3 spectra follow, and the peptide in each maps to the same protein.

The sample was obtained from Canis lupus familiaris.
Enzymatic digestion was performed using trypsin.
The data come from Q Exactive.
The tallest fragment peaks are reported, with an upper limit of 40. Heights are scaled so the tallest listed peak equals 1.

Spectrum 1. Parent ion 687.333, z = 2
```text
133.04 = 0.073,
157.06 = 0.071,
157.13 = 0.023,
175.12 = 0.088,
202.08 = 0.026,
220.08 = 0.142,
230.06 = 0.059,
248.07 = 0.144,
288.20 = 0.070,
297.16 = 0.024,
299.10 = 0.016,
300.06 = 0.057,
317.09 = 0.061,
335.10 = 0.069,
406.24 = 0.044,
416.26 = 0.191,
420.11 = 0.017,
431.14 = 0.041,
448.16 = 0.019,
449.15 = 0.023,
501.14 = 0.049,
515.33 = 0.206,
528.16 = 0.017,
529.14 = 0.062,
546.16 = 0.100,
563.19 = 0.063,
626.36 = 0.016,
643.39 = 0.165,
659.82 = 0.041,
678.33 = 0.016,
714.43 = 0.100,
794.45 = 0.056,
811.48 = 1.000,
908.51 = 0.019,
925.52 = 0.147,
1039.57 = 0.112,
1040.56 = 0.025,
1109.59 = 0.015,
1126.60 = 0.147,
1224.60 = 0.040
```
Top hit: C[+57.0215]SSNNPAQVQLR (0.99)
Peak assignments: {"a1": 133.04, "y1": 175.12, "internal SN": 202.08, "a2": 220.08, "b2-H2O": 230.06, "b2": 248.07, "y2": 288.20, "internal PAQ": 297.16, "b3-H2O": 317.09, "b3": 335.10, "y7++": 406.24, "y3": 416.26, "b4-H2O": 431.14, "b4": 449.15, "y4": 515.33, "b5-NH3": 546.16, "b5": 563.19, "y5-NH3": 626.36, "y5": 643.39, "precursor-H2O++": 678.33, "y6": 714.43, "y7-NH3": 794.45, "y7": 811.48, "y8": 925.52, "y9": 1039.57, "y10": 1126.60}

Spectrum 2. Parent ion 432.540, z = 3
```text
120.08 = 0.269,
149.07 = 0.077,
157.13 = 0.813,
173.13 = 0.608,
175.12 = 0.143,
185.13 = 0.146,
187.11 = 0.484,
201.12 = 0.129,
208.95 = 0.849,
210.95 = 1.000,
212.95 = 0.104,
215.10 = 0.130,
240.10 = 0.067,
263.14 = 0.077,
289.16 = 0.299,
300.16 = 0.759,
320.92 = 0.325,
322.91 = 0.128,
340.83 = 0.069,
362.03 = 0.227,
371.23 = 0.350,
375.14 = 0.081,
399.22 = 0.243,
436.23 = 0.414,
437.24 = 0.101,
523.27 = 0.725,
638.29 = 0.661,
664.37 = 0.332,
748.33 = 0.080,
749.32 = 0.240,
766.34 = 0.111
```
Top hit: ALDVMQDSFNR (0.99)
Peak assignments: {"F immonium": 120.08, "a2": 157.13, "y1": 175.12, "b2": 185.13, "internal DV-CO": 187.11, "internal DV": 215.10, "y2": 289.16, "b3": 300.16, "a4": 371.23, "internal MQD": 375.14, "b4": 399.22, "y3": 436.23, "y4": 523.27, "y5": 638.29, "y6-H2O": 748.33, "y6-NH3": 749.32, "y6": 766.34}

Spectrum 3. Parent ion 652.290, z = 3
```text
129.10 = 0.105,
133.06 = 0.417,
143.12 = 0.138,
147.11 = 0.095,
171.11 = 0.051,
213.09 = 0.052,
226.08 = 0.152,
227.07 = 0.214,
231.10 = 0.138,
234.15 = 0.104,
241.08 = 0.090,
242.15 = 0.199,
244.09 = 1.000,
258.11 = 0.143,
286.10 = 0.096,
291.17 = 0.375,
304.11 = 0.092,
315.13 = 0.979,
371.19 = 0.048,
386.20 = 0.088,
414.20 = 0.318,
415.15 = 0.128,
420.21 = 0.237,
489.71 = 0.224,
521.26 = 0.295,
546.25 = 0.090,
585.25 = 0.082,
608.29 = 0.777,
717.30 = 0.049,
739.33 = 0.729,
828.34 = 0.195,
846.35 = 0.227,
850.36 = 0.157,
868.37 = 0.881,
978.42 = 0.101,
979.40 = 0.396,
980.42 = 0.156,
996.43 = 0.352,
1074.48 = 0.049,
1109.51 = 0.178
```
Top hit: DQAVSDTELQEMSTEGSK (0.99)
Peak assignments: {"y1-H2O": 129.10, "internal AV-CO": 143.12, "y1": 147.11, "internal AV": 171.11, "internal TE-H2O": 213.09, "b2-H2O": 226.08, "b2-NH3": 227.07, "internal TE": 231.10, "y2": 234.15, "internal LQ": 242.15, "b2": 244.09, "internal QE": 258.11, "internal SDT-H2O": 286.10, "y3": 291.17, "internal SDT": 304.11, "b3": 315.13, "internal ELQ": 371.19, "a4": 386.20, "b4": 414.20, "y4": 420.21, "y9-H2O++": 489.71, "y5": 521.26, "y6": 608.29, "b7": 717.30, "y7": 739.33, "b8-H2O": 828.34, "b8": 846.35, "y8-H2O": 850.36, "y8": 868.37, "y9-H2O": 978.42, "y9-NH3": 979.40, "y9": 996.43, "y10": 1109.51}

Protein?
Clusterin (CLU, P25473).

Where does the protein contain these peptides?
DQAVSDTELQEMSTEGSK (23-40), ALDVMQDSFNR (172-182), CSSNNPAQVQLR (309-320).

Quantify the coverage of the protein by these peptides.
9% of the protein: 41 of 445 residues.